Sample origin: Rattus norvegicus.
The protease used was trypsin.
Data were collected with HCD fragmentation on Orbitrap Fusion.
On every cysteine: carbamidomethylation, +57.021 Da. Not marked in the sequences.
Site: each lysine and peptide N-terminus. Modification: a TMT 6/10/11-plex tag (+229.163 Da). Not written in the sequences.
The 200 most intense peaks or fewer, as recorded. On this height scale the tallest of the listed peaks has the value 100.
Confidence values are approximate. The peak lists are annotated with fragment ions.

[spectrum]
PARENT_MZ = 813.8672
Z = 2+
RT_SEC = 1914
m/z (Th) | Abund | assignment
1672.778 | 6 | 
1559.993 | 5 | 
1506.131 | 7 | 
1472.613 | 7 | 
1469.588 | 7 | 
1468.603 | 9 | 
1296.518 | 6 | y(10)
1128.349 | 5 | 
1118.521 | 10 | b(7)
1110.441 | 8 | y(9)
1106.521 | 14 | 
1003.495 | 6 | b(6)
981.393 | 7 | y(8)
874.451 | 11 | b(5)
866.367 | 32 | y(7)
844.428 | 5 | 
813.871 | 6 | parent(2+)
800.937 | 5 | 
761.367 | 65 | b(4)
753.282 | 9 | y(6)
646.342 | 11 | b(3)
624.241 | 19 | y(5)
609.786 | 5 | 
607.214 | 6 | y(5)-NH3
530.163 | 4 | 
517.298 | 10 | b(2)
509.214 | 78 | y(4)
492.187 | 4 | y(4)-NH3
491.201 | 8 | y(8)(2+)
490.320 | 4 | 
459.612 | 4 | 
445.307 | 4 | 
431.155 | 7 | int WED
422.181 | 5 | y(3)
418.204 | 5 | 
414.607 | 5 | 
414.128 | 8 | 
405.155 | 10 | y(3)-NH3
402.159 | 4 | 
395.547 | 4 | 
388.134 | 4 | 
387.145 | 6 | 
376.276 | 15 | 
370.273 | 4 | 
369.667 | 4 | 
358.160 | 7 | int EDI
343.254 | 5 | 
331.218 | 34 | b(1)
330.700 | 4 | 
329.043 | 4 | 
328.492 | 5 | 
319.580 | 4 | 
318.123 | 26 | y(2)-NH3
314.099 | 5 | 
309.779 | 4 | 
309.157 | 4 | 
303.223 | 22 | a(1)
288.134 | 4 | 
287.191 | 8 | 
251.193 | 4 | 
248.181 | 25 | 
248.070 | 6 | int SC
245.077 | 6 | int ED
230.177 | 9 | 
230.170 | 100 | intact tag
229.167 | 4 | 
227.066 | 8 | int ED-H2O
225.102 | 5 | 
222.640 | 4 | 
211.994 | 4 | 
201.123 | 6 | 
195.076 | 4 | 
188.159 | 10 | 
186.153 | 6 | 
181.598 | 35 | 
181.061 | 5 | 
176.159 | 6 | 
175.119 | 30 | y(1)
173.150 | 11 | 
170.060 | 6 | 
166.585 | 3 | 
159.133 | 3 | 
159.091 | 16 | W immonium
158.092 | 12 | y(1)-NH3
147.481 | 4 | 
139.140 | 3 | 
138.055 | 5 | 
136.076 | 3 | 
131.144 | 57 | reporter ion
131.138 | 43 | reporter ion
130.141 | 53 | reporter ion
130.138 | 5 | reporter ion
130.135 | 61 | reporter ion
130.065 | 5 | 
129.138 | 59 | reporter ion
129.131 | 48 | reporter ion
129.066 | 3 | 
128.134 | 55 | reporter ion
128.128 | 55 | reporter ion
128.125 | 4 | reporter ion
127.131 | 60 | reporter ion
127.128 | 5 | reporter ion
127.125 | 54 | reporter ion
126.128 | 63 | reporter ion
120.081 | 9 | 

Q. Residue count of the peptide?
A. Peptide length = 11 residues.

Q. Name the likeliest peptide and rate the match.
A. TWEDIEDSSCR
Confidence in the match: secure, 99%

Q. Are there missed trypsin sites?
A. None.

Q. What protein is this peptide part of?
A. Histone-lysine N-methyltransferase SETDB1 (Setdb1, D4A081), residues 340 to 350.